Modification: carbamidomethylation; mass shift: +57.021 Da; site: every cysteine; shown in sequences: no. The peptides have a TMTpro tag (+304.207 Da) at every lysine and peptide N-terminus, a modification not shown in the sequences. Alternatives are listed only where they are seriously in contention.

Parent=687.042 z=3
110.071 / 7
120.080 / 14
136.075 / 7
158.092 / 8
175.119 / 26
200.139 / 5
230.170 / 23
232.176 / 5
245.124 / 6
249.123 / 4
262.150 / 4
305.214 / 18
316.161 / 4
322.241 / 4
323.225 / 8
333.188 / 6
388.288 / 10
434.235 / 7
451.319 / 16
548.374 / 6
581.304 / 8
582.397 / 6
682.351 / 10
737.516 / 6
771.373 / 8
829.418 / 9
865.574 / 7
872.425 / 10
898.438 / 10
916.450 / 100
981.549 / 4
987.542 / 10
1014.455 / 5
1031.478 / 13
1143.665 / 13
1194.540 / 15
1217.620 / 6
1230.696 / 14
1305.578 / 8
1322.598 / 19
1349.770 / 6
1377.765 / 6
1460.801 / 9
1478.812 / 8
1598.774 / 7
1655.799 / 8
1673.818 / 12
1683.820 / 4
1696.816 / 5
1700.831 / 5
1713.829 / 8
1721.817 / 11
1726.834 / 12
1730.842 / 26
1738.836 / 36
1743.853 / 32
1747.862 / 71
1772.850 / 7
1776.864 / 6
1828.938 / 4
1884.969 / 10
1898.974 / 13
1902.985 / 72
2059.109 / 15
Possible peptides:
1. KQYDSFTFTASR (prob. 0.99)
Modifications: only the fixed ones | Elemental formula: C81[13C]14H145N19[15N]4O27 | Monoisotopic mass: 2058.1031 Da | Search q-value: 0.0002 | Source protein: Transmembrane emp24 domain-containing protein 7 (Tmed7, D3YZZ5) | Protein's organism: Mus musculus | Order taken from the database: none
Peak annotations:
mz,ion
916.45,y8
175.12,y1
1322.60,y11
305.21,intact tag
1194.54,y10
2059.11,p
120.08,immonium F
1230.70,b5
1143.67,b4
1031.48,y9
898.44,y8-H2O
682.35,y6
829.42,y7
1460.80,b7-H2O
581.30,y5
158.09,y1-NH3
1305.58,y11-NH3
1478.81,b7
434.24,y4
136.08,immonium Y
865.57,b2
1349.77,a6
333.19,y3
737.52,b1
1377.77,b6
245.12,y2-NH3
1014.46,y9-NH3
262.15,y2
316.16,y3-NH3
249.12,int. FT

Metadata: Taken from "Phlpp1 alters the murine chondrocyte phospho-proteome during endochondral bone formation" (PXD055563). The specimen is from Mus musculus. Conditions of this sample: material: chondrocytes; extract: total protein (unenriched); fraction: 01. Digestion: trypsin. The experiment used Orbitrap Fusion Lumos as its mass spectrometer.